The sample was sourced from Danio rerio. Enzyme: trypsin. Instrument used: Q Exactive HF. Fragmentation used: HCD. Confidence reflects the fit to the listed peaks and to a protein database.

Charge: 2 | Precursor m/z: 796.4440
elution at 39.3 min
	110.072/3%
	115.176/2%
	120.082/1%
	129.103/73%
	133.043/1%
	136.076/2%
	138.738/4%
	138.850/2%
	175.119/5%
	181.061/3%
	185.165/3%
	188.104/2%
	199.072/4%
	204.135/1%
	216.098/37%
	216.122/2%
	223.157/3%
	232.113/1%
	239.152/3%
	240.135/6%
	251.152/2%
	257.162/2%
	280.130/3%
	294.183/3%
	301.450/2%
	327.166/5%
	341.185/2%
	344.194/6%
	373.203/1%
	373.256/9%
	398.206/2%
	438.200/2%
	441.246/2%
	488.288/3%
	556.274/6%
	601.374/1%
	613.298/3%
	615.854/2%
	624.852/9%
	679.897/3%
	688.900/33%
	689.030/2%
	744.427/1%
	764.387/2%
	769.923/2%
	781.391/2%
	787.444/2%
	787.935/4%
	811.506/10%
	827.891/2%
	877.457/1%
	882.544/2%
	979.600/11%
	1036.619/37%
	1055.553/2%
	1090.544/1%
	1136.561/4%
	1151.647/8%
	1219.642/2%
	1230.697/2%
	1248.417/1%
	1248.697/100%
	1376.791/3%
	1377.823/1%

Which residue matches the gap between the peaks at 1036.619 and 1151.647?
Spacing 115.028 -> aspartate (D), residue mass 115.027.

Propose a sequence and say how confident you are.
1. SQKPDGPAPIIDVVR - confident

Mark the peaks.
175.119	y1
373.256	y3
488.288	y4
601.374	y5
811.506	y7
882.544	y8
979.600	y9
1036.619	y10
1151.647	y11
1248.697	y12
624.852	y12^2+
1376.791	y13
688.900	y13^2+
216.098	b2
344.194	b3
441.246	b4
556.274	b5
613.298	b6
781.391	b8
1219.642	b12
257.162	y2-NH3
1230.697	y12-H2O
615.854	y12-H2O^2+
679.897	y13-H2O^2+
199.072	b2-NH3
327.166	b3-NH3
188.104	a2
787.444	prec-H2O^2+
787.935	prec-NH3^2+
341.185	KPD internal
398.206	KPDG internal
438.200	PDGPA internal